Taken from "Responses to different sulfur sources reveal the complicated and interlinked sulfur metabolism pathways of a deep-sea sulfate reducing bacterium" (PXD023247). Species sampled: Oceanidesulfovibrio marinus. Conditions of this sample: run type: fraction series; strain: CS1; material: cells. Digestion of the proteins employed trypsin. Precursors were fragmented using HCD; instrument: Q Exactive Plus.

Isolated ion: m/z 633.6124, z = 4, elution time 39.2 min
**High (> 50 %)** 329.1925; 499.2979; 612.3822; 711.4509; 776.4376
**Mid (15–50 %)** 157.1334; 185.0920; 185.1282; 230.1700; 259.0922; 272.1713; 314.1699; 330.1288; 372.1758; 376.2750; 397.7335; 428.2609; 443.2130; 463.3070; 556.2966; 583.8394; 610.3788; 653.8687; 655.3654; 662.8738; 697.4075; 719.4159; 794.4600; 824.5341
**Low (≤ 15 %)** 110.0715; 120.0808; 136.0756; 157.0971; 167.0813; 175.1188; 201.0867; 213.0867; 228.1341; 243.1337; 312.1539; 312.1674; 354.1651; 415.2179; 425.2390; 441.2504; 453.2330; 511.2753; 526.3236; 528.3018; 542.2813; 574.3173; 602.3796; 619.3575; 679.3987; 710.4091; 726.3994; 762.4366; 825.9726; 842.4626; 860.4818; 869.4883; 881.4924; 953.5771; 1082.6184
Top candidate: [TMT6plex]-VQRPLVEDASINVSPSFSK[TMT6plex]
Conf.: 0.99
Next best: n/a
Molecular formula: C107[13C]8H189N27[15N]2O34; Theoretical neutral mass: 2530.4161 Da; Error: +1.7 ppm; Matched intensity: 36%; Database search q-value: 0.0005; From protein: Translocation protein TolB (DQK91_09460, A0A6P1ZGY7); Residues: 271-289; Stretches of unproven order: V1-E7
Assignments:
- 120.0808: imm F
- 230.1700: tag ion
- 376.2750: y1
- 397.7335: y5 2+
- 441.2504: y6 2+
- 463.3070: y2
- 526.3236: b7 2+
- 583.8394: b8 2+
- 610.3788: y3
- 619.3575: b9 2+
- 653.8687: b10-H2O 2+
- 662.8738: b10 2+
- 679.3987: y4-H2O
- 697.4075: y4
- 710.4091: b11-H2O 2+
- 719.4159: b11 2+
- 776.4376: b12 2+
- 794.4600: y5
- 825.9726: b13 2+
- 860.4818: b14-H2O 2+
- 869.4883: b14 2+
- 881.4924: y6